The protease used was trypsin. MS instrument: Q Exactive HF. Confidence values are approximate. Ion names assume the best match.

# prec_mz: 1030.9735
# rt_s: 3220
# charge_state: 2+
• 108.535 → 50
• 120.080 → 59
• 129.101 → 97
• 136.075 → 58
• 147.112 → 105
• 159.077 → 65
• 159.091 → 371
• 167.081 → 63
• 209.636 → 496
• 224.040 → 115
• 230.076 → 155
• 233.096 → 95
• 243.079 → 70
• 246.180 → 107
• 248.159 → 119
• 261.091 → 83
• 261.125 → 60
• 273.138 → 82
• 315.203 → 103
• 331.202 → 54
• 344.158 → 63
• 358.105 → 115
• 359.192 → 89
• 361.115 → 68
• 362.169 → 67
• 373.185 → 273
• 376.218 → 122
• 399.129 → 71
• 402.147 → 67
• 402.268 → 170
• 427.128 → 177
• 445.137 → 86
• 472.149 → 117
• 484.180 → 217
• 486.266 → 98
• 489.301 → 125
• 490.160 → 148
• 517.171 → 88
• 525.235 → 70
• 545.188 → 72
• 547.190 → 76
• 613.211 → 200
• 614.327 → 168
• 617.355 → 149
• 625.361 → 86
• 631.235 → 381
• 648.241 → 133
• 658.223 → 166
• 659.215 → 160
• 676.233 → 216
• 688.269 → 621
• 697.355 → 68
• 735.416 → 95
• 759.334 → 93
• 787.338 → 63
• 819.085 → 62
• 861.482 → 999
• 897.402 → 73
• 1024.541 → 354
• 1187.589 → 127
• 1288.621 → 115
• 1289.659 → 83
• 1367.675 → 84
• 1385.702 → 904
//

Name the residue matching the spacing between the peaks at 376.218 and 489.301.
The gap is 113.083, which matches leucine or isoleucine (L/I), residue mass 113.084.

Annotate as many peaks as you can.
120.080 = imm(F) | 129.101 = y1-18 | 136.075 = imm(Y) | 147.112 = y1 | 159.091 = imm(W) | 230.076 = int DN | 233.096 = a2 | 243.079 = b2-18 | 248.159 = y2 | 261.091 = b2 | 344.158 = int PTY-18 | 358.105 = b3-18 | 359.192 = y3-17 | 361.115 = int MDN | 362.169 = int PTY | 373.185 = int PFQ | 376.218 = y3 | 472.149 = b4-18 | 486.266 = int PFQL | 489.301 = y4 | 490.160 = b4 | 525.235 = int PTYY | 547.190 = int MDNW | 614.327 = int PFQLQ | 617.355 = y5 | 648.241 = a5 | 658.223 = b5-18 | 659.215 = b5-17 | 676.233 = b5 | 861.482 = y7 | 1024.541 = y8 | 1187.589 = y9 | 1367.675 = y11-18 | 1385.702 = y11

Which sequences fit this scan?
{"EMDNWPTYYPFQLQTK": "confident, 99%"}

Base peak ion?
The annotation at m/z 861.482 is y7, which stands for the last 7 residues (PFQLQTK), charge 1+.